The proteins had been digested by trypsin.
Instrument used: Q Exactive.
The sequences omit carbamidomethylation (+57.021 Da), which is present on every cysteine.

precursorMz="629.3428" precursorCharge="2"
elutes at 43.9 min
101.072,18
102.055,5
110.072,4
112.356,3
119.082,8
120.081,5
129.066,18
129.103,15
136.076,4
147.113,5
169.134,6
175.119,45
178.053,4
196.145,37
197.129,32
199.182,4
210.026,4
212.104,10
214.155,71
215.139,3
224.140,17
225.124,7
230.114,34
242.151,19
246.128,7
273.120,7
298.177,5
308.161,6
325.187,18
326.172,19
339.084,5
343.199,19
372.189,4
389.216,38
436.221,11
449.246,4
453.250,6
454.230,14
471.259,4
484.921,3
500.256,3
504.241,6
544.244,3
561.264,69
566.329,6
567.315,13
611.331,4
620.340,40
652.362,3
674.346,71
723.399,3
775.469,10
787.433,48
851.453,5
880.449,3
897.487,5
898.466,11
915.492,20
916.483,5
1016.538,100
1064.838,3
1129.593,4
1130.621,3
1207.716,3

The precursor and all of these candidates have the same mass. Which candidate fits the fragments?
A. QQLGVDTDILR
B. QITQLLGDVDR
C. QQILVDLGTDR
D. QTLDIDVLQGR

B, sequence QITQLLGDVDR. b and y ions matched in the spectrum: 1 for A, 11 for B, 1 for C and 4 for D.

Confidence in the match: very strong, 99%
Labelled peaks: y9 at 1016.538, y6 at 674.346, a2 at 214.155, y5 at 561.264, y7 at 787.433, y1 at 175.119, precursor-H2O(2+) at 620.340, y3 at 389.216, internal TQ at 230.114, internal IT-H2O at 197.129, y8 at 915.492, b3 at 343.199, b2 at 242.151, b3-NH3 at 326.172, b3-H2O at 325.187, a1 at 101.072, b2-H2O at 224.140, b4-NH3 at 454.230, b5-NH3 at 567.315, y8-NH3 at 898.466, internal TQ-H2O at 212.104, y2-NH3 at 273.120, b2-NH3 at 225.124, b4-H2O at 453.250, b5-H2O at 566.329, y4 at 504.241, y8-H2O at 897.487, b4 at 471.259, y8-H2O(2+) at 449.246, y3-NH3 at 372.189, internal IT at 215.139, y9-NH3(2+) at 500.256